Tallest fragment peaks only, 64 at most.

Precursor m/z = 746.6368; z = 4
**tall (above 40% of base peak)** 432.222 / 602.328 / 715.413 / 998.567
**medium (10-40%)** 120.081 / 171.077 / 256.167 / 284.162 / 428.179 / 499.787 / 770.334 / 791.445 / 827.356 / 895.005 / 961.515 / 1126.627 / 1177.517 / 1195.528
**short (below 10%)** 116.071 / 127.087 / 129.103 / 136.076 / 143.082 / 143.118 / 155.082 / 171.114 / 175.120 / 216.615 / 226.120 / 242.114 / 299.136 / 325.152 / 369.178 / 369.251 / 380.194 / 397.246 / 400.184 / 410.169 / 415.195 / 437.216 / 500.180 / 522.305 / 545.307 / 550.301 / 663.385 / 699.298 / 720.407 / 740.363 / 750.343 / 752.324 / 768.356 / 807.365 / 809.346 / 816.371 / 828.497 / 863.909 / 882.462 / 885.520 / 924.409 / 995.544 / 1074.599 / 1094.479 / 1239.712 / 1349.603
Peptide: GPSGEP[Oxidation]GTAGPP[Oxidation]GTPGPQGLLGAP[Oxidation]GILGLP[Oxidation]GSR
Certainty: 0.70
Precursor neutral mass: 2982.518 Da
Interpreted peaks:
175.12 → y1
432.22 → y4
216.62 → y4^2
545.31 → y5
602.33 → y6
715.41 → y7
828.50 → y8
885.52 → y9
998.57 → y10
499.79 → y10^2
1126.63 → y12
1239.71 → y13
895.01 → y19^2
155.08 → b2
242.11 → b3
299.14 → b4
428.18 → b5
699.30 → b8
770.33 → b9
827.36 → b10
924.41 → b11
1094.48 → b13
1195.53 → b14
1349.60 → b16
415.20 → y4-NH3
410.17 → b5-H2O
752.32 → b9-H2O
809.35 → b10-H2O
1177.52 → b14-H2O
127.09 → a2
400.18 → a5
143.08 → int P[Oxidation]G-CO
143.12 → int GL-CO
171.08 → int P[Oxidation]G
171.11 → int GL
226.12 → int PQ
284.16 → int P[Oxidation]GI
325.15 → int GPP[Oxidation]G
369.18 → int PP[Oxidation]GT
380.19 → int PGPQ
397.25 → int P[Oxidation]GIL
437.22 → int PGPQG
550.30 → int PGPQGL

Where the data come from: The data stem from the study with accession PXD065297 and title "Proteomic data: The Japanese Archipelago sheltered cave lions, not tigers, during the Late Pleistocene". Large felid subfossils from the Japanese Archipelago, long assumed to be tigers, were examined by ancient DNA, palaeoproteomics and radiocarbon dating to resolve their identity. Palaeoproteomics checked ancient bone peptides for lion- or tiger-diagnostic variants, using reference proteomes generated from bones of a modern museum lion and tiger; these runs are the modern reference specimens. The sample: organism: Panthera tigris; material: bone; setting: modern museum specimen; extract: ammonium bicarbonate extraction, trypsin digestion. The protease here was trypsin. Mass spectrometer: Orbitrap Exploris 480. Fragmentation method: HCD.